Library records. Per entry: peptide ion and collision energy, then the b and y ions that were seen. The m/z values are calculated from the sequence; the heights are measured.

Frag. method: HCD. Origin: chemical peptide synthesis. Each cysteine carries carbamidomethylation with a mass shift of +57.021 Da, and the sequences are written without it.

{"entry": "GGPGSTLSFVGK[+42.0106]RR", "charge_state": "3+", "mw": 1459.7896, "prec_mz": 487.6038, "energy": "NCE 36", "mz": [115.050, 175.119, 212.103, 269.124, 402.746, 446.262, 502.804, 553.327, 558.347, 596.844, 625.354, 673.881, 891.516], "intensity": [2, 7, 2, 1, 2, 7, 8, 15, 1, 32, 100, 9, 2], "ion": ["b2", "y1", "b3", "b4", "y6++", "y7++", "y8++", "y9++", "y4", "y10++", "y11++", "y12++", "y7"]}

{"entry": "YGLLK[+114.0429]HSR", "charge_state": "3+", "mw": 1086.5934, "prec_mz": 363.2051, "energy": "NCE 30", "mz": [175.119, 200.109, 221.092, 262.151, 321.178, 334.176, 377.720, 399.210, 434.262, 462.772, 641.348, 754.432], "intensity": [25, 6, 13, 46, 20, 4, 45, 100, 54, 48, 71, 45], "ion": ["y1", "y3++", "b2", "y2", "y4++", "b3", "y5++", "y3", "y6++", "y7++", "y4", "y5"]}

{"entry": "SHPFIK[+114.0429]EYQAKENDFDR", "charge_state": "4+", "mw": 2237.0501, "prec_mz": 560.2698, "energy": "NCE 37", "mz": [175.119, 225.098, 235.113, 290.146, 322.151, 437.214, 462.215, 469.219, 497.733, 552.241, 582.303, 643.294, 666.284, 707.815, 795.327, 828.884, 885.426, 923.422, 994.459, 1122.517, 1285.581, 1414.623], "intensity": [30, 100, 2, 6, 5, 30, 9, 13, 5, 12, 11, 12, 23, 11, 40, 6, 2, 22, 27, 6, 5, 4], "ion": ["y1", "b2", "b4++", "y2", "b3", "y3", "y7++", "b4", "y8++", "y4", "b5", "y10++", "y5", "y11++", "y6", "y12++", "y13++", "y7", "y8", "y9", "y10", "y11"]}

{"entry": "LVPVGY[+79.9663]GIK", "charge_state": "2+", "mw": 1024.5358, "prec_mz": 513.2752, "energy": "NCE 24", "mz": [213.160, 407.199, 617.269, 716.338, 813.391], "intensity": [9, 100, 4, 1, 26], "ion": ["b2", "y7++", "y5", "y6", "y7"]}

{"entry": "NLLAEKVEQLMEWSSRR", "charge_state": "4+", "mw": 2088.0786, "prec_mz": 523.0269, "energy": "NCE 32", "mz": [175.119, 228.134, 341.218, 346.185, 410.707, 476.227, 505.284, 516.937, 532.769, 559.951, 583.630, 596.798, 621.324, 661.320, 691.363, 710.854, 774.901, 839.422, 874.941, 879.940], "intensity": [12, 32, 10, 13, 7, 15, 3, 21, 13, 6, 73, 17, 100, 57, 5, 80, 40, 38, 19, 10], "ion": ["y1", "b2", "b3", "y5++", "y6++", "y7++", "y4", "y12+++", "y8++", "y13+++", "y14+++", "y9++", "y15+++", "y10++", "y5", "y11++", "y12++", "y13++", "y14++", "b15++"]}

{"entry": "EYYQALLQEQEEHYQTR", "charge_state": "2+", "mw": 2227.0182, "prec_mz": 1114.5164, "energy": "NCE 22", "mz": [276.167, 404.225, 567.289, 655.272, 704.347, 768.356, 787.384, 833.390, 881.440, 886.932, 962.433, 968.463, 1009.499, 1049.995, 1090.491, 1138.542, 1219.534, 1347.592, 1460.676, 1573.760, 1824.807], "intensity": [17, 54, 58, 19, 65, 90, 30, 34, 83, 68, 24, 89, 23, 33, 19, 57, 93, 100, 85, 24, 22], "ion": ["y2", "y3", "y4", "b5", "y5", "b6", "y12++", "y6", "b7", "y14++", "y7", "y15++", "b8", "y16++", "y8", "b9", "y9", "y10", "y11", "y12", "b14"]}

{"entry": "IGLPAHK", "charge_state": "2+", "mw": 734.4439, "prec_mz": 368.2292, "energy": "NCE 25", "mz": [147.113, 171.113, 226.634, 283.176, 284.172, 284.197, 311.687, 355.209, 452.262, 565.346, 589.346, 622.367], "intensity": [3, 20, 4, 9, 12, 4, 3, 4, 93, 17, 2, 100], "ion": ["y1", "b2", "y4++", "y5++", "y2", "b3", "y6++", "y3", "y4", "y5", "b6", "y6"]}

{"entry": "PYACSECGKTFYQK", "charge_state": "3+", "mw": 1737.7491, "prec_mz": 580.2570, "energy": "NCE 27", "mz": [147.113, 261.123, 332.160, 438.235, 492.191, 516.253, 624.290, 651.268, 686.351, 704.305, 708.266, 739.824, 821.355, 871.467, 1031.498], "intensity": [9, 20, 9, 3, 3, 9, 9, 3, 9, 26, 3, 100, 60, 6, 3], "ion": ["y1", "b2", "b3", "y3", "b4", "y8++", "y10++", "b11++", "y5", "y11++", "b6", "y12++", "y13++", "y7", "y8"]}

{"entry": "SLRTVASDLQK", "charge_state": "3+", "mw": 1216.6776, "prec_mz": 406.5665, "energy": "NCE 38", "mz": [147.113, 179.116, 201.123, 229.640, 275.171, 357.224, 388.255, 458.272, 503.282, 557.341, 590.314, 628.378, 661.352, 715.410, 760.420, 830.437], "intensity": [39, 8, 53, 7, 44, 96, 61, 100, 27, 66, 50, 21, 24, 4, 2, 17], "ion": ["y1", "b3++", "b2", "b4++", "y2", "b3", "y3", "b4", "y4", "b5", "y5", "b6", "y6", "b7", "y7", "b8"]}

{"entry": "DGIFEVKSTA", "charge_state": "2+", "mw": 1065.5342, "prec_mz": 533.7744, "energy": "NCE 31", "mz": [173.056, 191.103, 286.140, 391.208, 406.230, 433.208, 447.750, 505.298, 562.251, 634.341, 661.319, 781.409, 876.446, 894.493], "intensity": [10, 5, 51, 13, 37, 4, 4, 46, 4, 41, 3, 100, 4, 2], "ion": ["b2", "y2", "b3", "y7++", "y4", "b4", "y8++", "y5", "b5", "y6", "b6", "y7", "b8", "y8"]}

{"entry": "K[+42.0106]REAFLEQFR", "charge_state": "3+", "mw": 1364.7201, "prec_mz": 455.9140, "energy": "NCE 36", "mz": [175.119, 228.632, 264.150, 322.187, 327.214, 450.246, 456.257, 527.294, 579.289, 674.362, 692.373, 787.446, 839.441], "intensity": [36, 5, 8, 21, 9, 56, 27, 71, 91, 100, 38, 13, 3], "ion": ["y1", "b3++", "b4++", "y2", "b2", "y3", "b3", "b4", "y4", "b5", "y5", "b6", "y6"]}

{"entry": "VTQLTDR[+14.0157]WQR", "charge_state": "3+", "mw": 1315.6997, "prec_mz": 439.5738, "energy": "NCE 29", "mz": [175.119, 201.123, 330.190, 387.704, 438.228, 489.257, 494.770, 558.799, 609.323, 659.374], "intensity": [7, 8, 18, 4, 16, 4, 36, 76, 100, 1], "ion": ["y1", "b2", "y4++", "y5++", "y6++", "y3", "y7++", "y8++", "y9++", "y4"]}